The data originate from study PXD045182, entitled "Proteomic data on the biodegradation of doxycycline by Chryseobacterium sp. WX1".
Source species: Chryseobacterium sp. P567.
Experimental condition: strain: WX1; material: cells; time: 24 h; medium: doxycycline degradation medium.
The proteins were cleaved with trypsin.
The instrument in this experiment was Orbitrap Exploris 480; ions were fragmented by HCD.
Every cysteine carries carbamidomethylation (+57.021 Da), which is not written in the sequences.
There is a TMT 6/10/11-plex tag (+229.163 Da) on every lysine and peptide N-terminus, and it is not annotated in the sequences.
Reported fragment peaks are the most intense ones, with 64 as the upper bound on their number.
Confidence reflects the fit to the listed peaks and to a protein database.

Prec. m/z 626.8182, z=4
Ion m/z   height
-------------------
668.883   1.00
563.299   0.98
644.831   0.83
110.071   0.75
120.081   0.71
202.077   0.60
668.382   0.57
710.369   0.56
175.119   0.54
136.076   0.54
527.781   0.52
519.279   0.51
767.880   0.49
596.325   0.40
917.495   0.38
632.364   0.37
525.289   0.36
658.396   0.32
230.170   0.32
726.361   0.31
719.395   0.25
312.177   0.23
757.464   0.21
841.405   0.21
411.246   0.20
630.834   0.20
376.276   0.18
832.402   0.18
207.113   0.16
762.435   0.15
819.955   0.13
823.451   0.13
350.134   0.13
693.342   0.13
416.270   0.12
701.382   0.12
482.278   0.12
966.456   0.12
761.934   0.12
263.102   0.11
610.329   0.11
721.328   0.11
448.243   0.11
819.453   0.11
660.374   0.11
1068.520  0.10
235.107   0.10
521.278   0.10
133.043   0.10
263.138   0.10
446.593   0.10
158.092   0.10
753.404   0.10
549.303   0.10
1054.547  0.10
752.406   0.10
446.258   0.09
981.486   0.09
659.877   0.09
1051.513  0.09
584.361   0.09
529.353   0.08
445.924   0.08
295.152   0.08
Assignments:
110.07	immonium H
133.04	immonium C(cam)
136.08	immonium Y
158.09	y1-NH3
175.12	y1
207.11	internal-AY-CO
230.17	tag ion
235.11	internal-AY
295.15	y2-NH3
312.18	y2
411.25	y3
416.27	b2
525.29	y4
527.78	b7++
529.35	b3
563.30	b8++
596.33	y5
644.83	b9++
658.40	b4
693.34	y6-NH3
710.37	y6
726.36	b10++
757.46	b5
767.88	b11-H2O++
823.45	y7
832.40	b12-H2O++
841.41	b12++
917.50	b6
981.49	b15-H2O++
1054.55	b7
Plausible peptides:
- SVLEVCHAYYTELNANVHR (moderate, 70%)
- SVLEVCHAYYTEINANVHR (very low, 30%)
Precursor neutral mass: 2503.244 Da